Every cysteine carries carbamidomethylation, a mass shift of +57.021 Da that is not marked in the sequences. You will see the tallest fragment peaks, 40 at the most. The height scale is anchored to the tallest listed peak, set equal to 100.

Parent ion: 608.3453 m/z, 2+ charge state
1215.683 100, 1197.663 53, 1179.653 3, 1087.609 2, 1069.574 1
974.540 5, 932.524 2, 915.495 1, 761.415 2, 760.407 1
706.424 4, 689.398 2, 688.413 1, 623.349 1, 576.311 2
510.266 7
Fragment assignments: 510.266 is y4; 576.311 is b4-NH3; 623.349 is y5; 688.413 is b5-H2O; 689.398 is b5-NH3; 706.424 is b5; 760.407 is y6; 915.495 is b7-NH3; 932.524 is b7; 974.540 is y7; 1069.574 is b8; 1215.683 is precursor
Interpretation: QIK[+86.0368]HIPEHK
Estimated confidence: high, 90%
Competing matches: none close
Bond coverage: 6 of 8; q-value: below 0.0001; Protein: Mitochondrial proton/calcium exchanger protein (Letm1, Q9Z2I0); Protein positions: 658-666; Order not shown by the fragments: Q1-I2, P6-E7

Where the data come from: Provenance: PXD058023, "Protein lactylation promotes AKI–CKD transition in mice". This sample is of Mus musculus origin. Sample conditions: material: kidney. Digestion: trypsin. Data acquired on timsTOF Pro. Fragment m/z values are singly charged equivalents where a charge could be assigned, and as recorded otherwise.